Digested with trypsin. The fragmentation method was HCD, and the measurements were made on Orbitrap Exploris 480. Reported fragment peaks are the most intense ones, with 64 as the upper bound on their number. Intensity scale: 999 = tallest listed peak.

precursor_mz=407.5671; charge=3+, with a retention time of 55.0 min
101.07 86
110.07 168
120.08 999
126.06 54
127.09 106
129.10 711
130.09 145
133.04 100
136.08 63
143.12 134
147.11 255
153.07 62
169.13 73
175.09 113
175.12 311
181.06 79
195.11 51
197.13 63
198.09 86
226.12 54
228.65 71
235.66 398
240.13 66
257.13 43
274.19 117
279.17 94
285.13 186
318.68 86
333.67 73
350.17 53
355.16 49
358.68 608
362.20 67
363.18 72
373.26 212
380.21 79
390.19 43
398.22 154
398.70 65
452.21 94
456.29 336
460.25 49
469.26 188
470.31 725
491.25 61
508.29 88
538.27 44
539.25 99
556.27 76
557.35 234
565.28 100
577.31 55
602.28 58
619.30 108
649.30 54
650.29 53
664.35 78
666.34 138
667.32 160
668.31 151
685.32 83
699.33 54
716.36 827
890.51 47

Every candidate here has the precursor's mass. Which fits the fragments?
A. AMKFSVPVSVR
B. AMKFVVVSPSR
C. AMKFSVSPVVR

C, sequence AMKFSVSPVVR.

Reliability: very high, 99%
Ions assigned:
* 120.08 = immonium F
* 175.09 = a2
* 175.12 = y1
* 235.66 = y4++
* 274.19 = y2
* 279.17 = y5++
* 373.26 = y3
* 470.31 = y4
* 557.35 = y5
* 565.28 = b5
* 664.35 = b6
* 890.51 = y8